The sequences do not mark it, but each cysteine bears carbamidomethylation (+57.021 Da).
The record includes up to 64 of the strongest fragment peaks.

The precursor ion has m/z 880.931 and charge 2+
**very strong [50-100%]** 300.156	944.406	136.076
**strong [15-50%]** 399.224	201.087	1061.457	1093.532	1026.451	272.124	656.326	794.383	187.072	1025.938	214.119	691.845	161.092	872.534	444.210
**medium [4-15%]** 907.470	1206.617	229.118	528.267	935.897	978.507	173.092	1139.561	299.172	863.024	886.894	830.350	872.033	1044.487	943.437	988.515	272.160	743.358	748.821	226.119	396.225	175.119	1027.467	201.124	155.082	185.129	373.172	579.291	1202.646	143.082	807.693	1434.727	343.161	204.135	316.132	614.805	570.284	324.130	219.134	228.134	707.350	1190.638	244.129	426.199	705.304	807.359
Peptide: DALVEQSAETIATAAEAA (prob. 99%)
PTMs: none
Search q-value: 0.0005
Species: Synechocystis sp.
Precursor neutral mass: 1759.847 Da
Fragment annotation:
y2-18: 143.082
y2: 161.092
b2: 187.072
internal-ATA-18: 226.119
internal-ATA: 244.129
y3-18: 272.124
a3: 272.160
b3: 300.156
y4-18: 343.161
internal-TAAE: 373.172
b4: 399.224
internal-VEQS: 444.210
b5: 528.267
b6: 656.326
b7: 743.358
b9: 943.437
b10-17: 1027.467
b10: 1044.487
b11-18: 1139.561

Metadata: organism=Synechocystis sp. PCC 6803 substr. GT-I. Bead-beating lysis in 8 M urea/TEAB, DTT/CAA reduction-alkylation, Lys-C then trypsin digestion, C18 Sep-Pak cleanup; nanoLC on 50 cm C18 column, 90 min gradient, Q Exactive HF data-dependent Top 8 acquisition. Sample conditions: strain: PCC 6803 substrain GT-I; material: cells; medium: BG-11; setting: turbidostat photobioreactor, artificial day-night light regime, 7% CO2. Protease: trypsin. Instrument: Q Exactive HF; fragmentation: HCD.